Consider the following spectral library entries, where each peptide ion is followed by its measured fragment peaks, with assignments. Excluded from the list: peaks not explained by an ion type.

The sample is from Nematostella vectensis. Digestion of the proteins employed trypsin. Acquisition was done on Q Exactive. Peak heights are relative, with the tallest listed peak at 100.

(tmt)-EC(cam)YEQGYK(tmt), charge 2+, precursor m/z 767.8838
136.075 7 Y immonium
230.169 100 cleaved tag
331.216 19 a1
359.211 37 b1
376.274 39 y1
491.247 11 a2
519.242 29 b2
539.337 14 y2
596.358 41 y3
654.309 15 a3
682.304 17 b3
707.390 9 y4-NH3
724.416 21 y4
783.351 12 a4
811.346 37 b4
835.449 5 y5-H2O
853.458 16 y5
911.410 8 a5
939.403 26 b5
996.425 22 b6
1016.521 14 y6
1131.493 13 a7
1159.489 14 b7
1176.551 25 y7
Confidence: confident

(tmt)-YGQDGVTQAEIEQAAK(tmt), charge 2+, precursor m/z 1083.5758
230.169 100 cleaved tag
365.237 10 a1
376.274 32 y1
393.232 13 b1
429.301 15 y2-H2O
447.312 21 y2
450.254 8 b2
518.348 18 y3
578.310 9 b3
646.407 16 y4
693.337 54 b4
750.357 10 b5
775.447 16 y5
821.430 8 a6
849.427 13 b6
888.530 12 y6
1017.576 11 y7
1078.531 16 b8
1088.615 12 y8
1149.573 10 b9
1278.615 17 b10
1317.715 10 y10
1473.805 23 y12
1520.725 7 b12
Confidence: confident

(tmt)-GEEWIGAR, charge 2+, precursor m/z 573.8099
102.055 17 E immonium
112.087 19 R-NH3 immonium
158.092 43 y1-NH3
175.118 100 y1
229.129 12 y2-NH3
230.169 100 cleaved tag
286.150 35 y3-NH3
303.176 13 y3
416.232 24 b2
517.280 17 a3
545.275 70 b3
564.800 15 parent-H2O++
602.339 37 y5
731.350 86 b4
844.436 32 b5
901.458 43 b6
Confidence: confident

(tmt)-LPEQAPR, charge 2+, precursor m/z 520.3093
101.071 7 Q immonium
112.087 8 R-NH3 immonium
158.092 9 y1-NH3
175.119 26 y1
227.102 6 internal PE
230.170 100 cleaved tag
255.144 43 y2-NH3
272.171 16 y2
315.258 36 a1
326.181 6 y3-NH3
343.209 7 y3
343.253 56 b1
355.160 14 internal PEQ
426.197 13 internal PEQA
471.267 24 y4
569.348 24 b3
669.411 7 a4
680.335 5 y6-NH3
697.360 83 y6
697.408 14 b4
740.449 8 a5
768.442 19 b5
Confidence: confident